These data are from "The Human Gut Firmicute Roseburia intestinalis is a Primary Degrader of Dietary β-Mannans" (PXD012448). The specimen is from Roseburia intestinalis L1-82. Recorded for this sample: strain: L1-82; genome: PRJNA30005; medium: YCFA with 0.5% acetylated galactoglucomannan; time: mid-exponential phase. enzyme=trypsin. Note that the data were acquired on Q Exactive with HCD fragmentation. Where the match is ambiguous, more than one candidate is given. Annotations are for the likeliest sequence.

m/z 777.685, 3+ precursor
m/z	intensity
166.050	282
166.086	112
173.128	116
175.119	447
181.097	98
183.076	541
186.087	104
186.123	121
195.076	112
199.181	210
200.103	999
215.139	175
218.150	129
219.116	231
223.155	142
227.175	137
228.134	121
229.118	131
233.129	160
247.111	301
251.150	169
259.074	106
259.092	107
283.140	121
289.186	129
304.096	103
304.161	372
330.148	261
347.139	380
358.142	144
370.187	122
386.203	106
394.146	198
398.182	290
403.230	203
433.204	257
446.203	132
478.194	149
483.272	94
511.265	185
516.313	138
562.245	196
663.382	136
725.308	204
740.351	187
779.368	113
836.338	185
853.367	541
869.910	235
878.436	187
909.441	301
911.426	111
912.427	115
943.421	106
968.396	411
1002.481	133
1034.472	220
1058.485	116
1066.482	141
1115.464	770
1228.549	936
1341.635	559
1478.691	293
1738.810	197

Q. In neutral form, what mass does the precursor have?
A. Evaluating 3 × (m/z − 1.00728) gives 2330.033 Da.

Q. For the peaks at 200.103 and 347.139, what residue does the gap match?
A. Between the peaks lies a gap of 147.036, matching methionine (M) with oxidation, for which the residue mass is 147.035.

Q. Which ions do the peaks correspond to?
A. 200.10 b2 | 1228.55 y9 | 1115.46 y8 | 1341.64 y10 | 183.08 b2-NH3 | 853.37 b7 | 175.12 y1 | 968.40 y7 | 347.14 b3 | 304.16 y2 | 247.11 M(+15.99)V internal | 1478.69 b12 | 398.18 PYH internal | 433.20 y3 | 869.91 y13²⁺ | 219.12 M(+15.99)V-CO internal | 1034.47 y16-CH4SO²⁺ | 199.18 IL-CO internal | 725.31 y5 | 394.15 M(+15.99)VM(+15.99) internal | 1738.81 y13 | 562.25 y4 | 511.27 PYHI internal | 836.34 b7-NH3 | 251.15 HI internal | 223.16 HI-CO internal | 1066.48 y16²⁺ | 227.18 IL internal | 446.20 b4 | 283.14 b3-CH4SO | 911.43 y14-CH4SO²⁺ | 259.09 EE internal | 943.42 y14²⁺

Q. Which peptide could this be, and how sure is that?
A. AQM(+15.99)VM(+15.99)PYHILFDQYEEER - near certain